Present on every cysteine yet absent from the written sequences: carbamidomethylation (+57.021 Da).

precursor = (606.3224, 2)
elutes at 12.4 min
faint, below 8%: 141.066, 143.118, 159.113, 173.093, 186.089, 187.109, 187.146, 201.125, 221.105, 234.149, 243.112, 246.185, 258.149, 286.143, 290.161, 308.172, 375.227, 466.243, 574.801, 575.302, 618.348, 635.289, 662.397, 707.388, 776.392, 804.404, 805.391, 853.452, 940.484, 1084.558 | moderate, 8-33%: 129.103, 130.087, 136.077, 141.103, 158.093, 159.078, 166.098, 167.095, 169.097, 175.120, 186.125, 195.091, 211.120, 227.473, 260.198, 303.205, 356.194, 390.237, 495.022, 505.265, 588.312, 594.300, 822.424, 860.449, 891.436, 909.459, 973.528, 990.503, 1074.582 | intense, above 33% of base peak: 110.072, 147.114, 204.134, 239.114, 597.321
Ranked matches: no confident match
Observed mass: 1210.630 Da

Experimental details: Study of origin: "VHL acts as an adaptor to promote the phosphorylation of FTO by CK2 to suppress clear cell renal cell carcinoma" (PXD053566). Source species: Homo sapiens. The digestion used trypsin. The peptide ions were fragmented by HCD; the mass spectrometer was Q Exactive HF.